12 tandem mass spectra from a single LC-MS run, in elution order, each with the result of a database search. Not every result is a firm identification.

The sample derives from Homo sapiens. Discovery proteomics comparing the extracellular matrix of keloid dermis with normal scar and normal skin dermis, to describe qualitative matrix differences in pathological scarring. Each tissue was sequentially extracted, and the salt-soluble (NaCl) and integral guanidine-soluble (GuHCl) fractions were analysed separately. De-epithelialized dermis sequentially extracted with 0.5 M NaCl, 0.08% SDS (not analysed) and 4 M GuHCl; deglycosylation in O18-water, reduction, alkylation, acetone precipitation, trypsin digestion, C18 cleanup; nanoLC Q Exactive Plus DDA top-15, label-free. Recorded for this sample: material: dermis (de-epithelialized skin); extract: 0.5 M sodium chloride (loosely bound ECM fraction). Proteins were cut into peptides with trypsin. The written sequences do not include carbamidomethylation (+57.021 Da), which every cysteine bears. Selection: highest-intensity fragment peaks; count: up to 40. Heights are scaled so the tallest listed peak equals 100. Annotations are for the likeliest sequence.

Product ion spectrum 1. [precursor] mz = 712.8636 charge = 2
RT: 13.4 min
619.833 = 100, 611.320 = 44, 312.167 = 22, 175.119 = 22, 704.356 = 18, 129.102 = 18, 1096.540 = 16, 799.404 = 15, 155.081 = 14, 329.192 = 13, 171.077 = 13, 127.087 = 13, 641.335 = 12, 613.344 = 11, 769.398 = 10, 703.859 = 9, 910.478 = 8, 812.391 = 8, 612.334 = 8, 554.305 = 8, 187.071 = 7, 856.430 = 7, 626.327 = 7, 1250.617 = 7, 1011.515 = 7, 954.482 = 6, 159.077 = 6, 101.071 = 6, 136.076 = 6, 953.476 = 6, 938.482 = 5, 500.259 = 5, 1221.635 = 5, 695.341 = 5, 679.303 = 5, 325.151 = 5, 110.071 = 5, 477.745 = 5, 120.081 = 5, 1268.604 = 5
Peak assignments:
y1+: 175.12
y3+: 329.19
y5+: 554.31
y9+: 1011.52
b11+: 1096.54
b13+: 1250.62
y3-NH3+: 312.17
a2+: 101.07
parent-H2O++: 703.86
parent-NH3++: 704.36
Best match: AGVGEEKAEQPPGR
Assignment confidence: 0.60
Other possibilities: none of these 0.40

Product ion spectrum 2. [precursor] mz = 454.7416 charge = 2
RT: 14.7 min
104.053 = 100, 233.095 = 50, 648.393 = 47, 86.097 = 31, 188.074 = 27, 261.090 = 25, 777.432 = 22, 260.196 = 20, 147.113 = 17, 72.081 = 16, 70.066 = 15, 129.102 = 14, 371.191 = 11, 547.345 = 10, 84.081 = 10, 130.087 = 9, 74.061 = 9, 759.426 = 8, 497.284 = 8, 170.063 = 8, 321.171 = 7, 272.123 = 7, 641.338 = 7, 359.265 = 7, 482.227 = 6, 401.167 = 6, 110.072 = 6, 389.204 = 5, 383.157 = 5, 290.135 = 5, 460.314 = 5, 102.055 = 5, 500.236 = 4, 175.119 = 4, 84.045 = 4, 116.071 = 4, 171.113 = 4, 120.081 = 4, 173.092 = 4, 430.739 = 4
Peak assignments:
y1+: 147.11
y2+: 260.20
y3+: 359.27
y4+: 460.31
y5+: 547.35
y6+: 648.39
y7+: 777.43
b2+: 261.09
y1-H2O+: 129.10
y1-NH3+: 130.09
y7-H2O+: 759.43
a2+: 233.10
internal TST-H2O: 272.12
internal TST: 290.14
internal TSTV: 389.20
immonium V: 72.08
immonium T: 74.06
immonium E-H2O: 84.05
immonium K-NH3: 84.08
immonium L/I: 86.10
immonium E: 102.06
immonium M: 104.05
Best match: METSTVLK
Assignment confidence: 0.99

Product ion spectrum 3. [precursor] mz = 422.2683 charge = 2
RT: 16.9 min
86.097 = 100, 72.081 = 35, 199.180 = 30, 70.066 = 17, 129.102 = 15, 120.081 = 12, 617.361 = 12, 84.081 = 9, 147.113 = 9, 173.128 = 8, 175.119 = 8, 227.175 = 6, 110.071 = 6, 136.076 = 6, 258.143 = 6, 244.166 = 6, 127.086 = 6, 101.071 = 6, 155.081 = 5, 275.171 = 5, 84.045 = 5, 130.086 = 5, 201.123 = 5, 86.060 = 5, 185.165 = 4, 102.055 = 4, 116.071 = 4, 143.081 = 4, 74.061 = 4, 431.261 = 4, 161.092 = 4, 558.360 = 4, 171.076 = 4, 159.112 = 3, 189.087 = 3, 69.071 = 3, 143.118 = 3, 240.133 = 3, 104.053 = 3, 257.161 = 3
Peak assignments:
y1+: 147.11
y2+: 275.17
y4+: 431.26
y6+: 617.36
b2+: 227.18
y1-H2O+: 129.10
y1-NH3+: 130.09
y2-H2O+: 257.16
y2-NH3+: 258.14
a2+: 199.18
internal IS-CO: 173.13
internal IS: 201.12
immonium V: 72.08
immonium Q-NH3: 84.05
immonium K-NH3: 84.08
immonium L/I: 86.10
immonium Q: 101.07
Best match: IISVGVQK
Assignment confidence: 0.99

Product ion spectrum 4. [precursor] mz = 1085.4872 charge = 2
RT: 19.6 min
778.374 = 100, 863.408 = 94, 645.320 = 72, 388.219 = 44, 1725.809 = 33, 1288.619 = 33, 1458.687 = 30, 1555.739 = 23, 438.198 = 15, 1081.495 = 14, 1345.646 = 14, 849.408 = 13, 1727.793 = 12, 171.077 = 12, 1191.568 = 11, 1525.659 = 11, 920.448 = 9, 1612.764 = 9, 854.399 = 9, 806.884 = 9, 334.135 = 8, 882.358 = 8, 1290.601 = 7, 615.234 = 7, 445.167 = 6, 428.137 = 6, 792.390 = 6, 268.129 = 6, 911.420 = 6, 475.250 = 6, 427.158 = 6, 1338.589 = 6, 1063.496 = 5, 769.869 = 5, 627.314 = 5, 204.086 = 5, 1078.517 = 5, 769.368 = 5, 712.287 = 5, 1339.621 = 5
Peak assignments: none
Best match: no reliable match

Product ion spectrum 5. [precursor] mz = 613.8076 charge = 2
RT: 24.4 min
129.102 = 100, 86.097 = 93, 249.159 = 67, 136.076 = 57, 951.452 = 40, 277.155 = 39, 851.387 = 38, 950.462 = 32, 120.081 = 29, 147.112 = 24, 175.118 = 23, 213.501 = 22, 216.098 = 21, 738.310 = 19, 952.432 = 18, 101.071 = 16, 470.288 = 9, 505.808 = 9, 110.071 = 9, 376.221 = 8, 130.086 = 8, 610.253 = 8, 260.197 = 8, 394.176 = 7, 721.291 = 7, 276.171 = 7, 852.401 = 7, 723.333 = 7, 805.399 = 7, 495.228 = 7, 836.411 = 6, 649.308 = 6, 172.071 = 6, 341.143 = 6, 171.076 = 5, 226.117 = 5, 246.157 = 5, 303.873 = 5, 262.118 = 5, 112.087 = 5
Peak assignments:
y1+: 147.11
y3+: 394.18
y4+: 495.23
y5+: 610.25
y6+: 738.31
y7+: 851.39
y8+: 950.46
b2+: 277.16
b3+: 376.22
y1-H2O+: 129.10
y1-NH3+: 130.09
y6-NH3+: 721.29
a2+: 249.16
immonium L/I: 86.10
immonium Q: 101.07
immonium Y: 136.08
Best match: YIVLQDTCSK
Assignment confidence: 0.99

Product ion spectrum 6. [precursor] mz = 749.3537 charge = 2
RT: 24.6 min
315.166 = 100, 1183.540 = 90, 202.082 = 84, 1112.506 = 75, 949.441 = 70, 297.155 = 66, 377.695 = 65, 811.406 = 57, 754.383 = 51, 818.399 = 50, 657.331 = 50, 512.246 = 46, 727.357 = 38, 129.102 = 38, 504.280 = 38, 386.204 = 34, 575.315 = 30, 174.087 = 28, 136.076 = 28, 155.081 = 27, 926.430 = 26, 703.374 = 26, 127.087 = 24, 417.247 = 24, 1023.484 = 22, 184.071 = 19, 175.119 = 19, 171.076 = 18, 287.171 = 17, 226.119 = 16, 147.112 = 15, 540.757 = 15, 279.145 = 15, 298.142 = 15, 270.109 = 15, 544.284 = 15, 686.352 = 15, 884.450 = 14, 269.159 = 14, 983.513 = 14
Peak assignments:
y1+: 147.11
y4+: 417.25
y5+: 504.28
y6+: 575.32
y7+: 703.37
y8+: 818.40
y9+: 949.44
y10+: 1112.51
y11+: 1183.54
b2+: 202.08
b3+: 315.17
b4+: 386.20
y1-H2O+: 129.10
y7-NH3+: 686.35
b2-H2O+: 184.07
b3-H2O+: 297.16
b3-NH3+: 298.14
a2+: 174.09
a3+: 287.17
immonium Y: 136.08
Best match: NSIAYMDQASGNVK
Assignment confidence: 0.99

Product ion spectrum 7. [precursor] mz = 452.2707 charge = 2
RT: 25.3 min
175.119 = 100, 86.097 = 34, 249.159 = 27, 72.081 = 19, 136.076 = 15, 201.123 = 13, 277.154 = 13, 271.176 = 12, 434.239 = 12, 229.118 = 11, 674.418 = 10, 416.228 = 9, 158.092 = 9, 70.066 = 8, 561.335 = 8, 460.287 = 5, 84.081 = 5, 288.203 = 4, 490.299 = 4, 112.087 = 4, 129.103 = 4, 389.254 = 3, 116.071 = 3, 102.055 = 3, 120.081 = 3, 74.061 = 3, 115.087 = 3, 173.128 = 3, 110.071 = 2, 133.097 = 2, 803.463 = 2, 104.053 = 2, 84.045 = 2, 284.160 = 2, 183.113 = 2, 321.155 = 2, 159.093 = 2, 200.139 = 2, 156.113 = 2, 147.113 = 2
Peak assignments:
y1+: 175.12
y2+: 288.20
y3+: 389.25
y4+: 460.29
y5+: 561.34
y1-NH3+: 158.09
y2-NH3+: 271.18
immonium V: 72.08
immonium T: 74.06
immonium K-NH3: 84.08
immonium L/I: 86.10
immonium R-NH3: 112.09
Best match: KVDTATLR
Assignment confidence: 0.85
Other possibilities: none of these 0.15

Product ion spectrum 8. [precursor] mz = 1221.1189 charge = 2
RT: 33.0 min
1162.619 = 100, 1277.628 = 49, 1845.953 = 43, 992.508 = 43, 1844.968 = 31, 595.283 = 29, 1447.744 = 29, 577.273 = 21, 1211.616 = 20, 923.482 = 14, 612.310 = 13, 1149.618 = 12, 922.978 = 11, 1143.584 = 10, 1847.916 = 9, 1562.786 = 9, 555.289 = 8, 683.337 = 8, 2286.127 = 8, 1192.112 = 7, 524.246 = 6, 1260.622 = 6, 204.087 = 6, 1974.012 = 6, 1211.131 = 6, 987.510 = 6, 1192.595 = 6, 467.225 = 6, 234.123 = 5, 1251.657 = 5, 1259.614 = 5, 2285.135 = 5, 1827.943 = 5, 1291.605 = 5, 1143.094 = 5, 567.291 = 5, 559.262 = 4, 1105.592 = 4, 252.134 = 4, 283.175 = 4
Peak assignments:
y5+: 555.29
y6+: 612.31
y17+: 1562.79
y20++: 922.98
y26++: 1192.60
b23++: 992.51
y6-NH3+: 595.28
internal PGP: 252.13
internal GKP: 283.18
y20++ M+1: 923.48
Best match: GARGPTGKPGPKGTSGGDGPPGPPGER
Assignment confidence: 0.60
Other possibilities: none of these 0.40

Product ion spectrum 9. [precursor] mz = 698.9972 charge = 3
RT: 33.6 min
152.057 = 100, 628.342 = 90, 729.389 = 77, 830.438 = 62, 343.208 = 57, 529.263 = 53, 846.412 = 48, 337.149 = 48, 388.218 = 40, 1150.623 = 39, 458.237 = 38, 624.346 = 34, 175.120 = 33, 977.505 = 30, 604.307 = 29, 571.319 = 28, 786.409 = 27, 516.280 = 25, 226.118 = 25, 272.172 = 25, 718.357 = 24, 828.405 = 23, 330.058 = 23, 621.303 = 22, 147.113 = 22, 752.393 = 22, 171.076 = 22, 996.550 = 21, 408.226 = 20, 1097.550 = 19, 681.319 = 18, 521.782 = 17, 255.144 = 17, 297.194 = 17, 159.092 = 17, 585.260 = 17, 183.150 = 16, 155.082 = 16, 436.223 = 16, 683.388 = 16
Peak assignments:
y1+: 175.12
y2+: 272.17
y3+: 343.21
y4+: 458.24
y5+: 571.32
y6+: 628.34
y7+: 729.39
y8+: 830.44
y9+: 977.51
y11++: 604.31
y14++: 752.39
y2-NH3+: 255.14
internal PAK: 297.19
Best match: GDMSSNPAKETFTTGLDAPR
Assignment confidence: 0.99

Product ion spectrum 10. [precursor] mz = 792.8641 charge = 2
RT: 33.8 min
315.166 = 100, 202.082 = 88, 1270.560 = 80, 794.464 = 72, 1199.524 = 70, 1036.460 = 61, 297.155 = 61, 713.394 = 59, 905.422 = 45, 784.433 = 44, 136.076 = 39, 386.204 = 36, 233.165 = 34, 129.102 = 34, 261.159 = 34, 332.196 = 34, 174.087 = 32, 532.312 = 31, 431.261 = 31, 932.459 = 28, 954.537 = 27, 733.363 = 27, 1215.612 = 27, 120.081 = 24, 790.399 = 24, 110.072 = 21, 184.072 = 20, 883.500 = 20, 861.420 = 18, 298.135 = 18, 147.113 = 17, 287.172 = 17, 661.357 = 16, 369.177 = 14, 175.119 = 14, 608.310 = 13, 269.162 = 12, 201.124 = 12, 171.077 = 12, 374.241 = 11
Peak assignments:
y1+: 147.11
y3+: 374.24
y4+: 431.26
y5+: 532.31
y6+: 661.36
y7+: 790.40
y8+: 905.42
y9+: 1036.46
y10+: 1199.52
y11+: 1270.56
b2+: 202.08
b3+: 315.17
b4+: 386.20
y1-H2O+: 129.10
b2-H2O+: 184.07
b3-H2O+: 297.16
b4-NH3+: 369.18
a2+: 174.09
a3+: 287.17
internal SI: 201.12
immonium Y: 136.08
Best match: NSIAYMDEETGNLK
Assignment confidence: 0.99

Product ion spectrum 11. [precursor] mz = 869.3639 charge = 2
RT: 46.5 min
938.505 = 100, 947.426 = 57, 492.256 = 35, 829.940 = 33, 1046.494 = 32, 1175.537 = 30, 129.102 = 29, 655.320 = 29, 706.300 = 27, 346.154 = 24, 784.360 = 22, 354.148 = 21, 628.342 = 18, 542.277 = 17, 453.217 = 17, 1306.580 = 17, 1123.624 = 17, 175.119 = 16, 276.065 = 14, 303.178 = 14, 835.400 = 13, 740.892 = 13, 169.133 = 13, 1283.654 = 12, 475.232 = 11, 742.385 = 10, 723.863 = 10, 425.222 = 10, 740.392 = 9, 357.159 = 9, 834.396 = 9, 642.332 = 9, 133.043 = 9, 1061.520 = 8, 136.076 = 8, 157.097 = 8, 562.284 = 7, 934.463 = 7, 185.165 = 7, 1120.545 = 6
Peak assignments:
y1+: 175.12
y4+: 492.26
y5+: 655.32
y6+: 784.36
y7+: 947.43
y8+: 1046.49
y9+: 1175.54
y10+: 1306.58
b2+: 157.10
y4-NH3+: 475.23
a2+: 129.10
immonium C(cam): 133.04
immonium Y: 136.08
Best match: GVDCMEVYEYPGYR
Assignment confidence: 0.99

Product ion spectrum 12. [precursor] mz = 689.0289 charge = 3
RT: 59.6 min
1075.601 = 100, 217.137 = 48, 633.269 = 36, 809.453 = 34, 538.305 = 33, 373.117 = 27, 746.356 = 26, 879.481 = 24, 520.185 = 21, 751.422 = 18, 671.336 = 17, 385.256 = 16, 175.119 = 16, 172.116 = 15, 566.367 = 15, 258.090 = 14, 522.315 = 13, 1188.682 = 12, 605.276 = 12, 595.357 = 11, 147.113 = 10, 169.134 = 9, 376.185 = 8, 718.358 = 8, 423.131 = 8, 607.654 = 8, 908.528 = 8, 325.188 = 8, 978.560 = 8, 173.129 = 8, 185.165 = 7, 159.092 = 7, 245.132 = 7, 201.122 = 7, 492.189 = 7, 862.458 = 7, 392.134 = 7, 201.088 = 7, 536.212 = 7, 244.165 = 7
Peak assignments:
y1+: 175.12
y3+: 385.26
y4+: 522.32
y6+: 751.42
y7+: 879.48
y9+: 1075.60
y9++: 538.31
y10+: 1188.68
y14++: 862.46
y15+++: 607.65
b2+: 245.13
a2+: 217.14
internal PC: 258.09
internal PVQ: 325.19
internal PCD: 373.12
internal DFL: 376.19
internal CDF: 423.13
internal PCDF: 520.19
internal PCDFL: 633.27
internal PCDFLI: 746.36
Best match: MIPCDFLIPVQTQHPIR
Assignment confidence: 0.99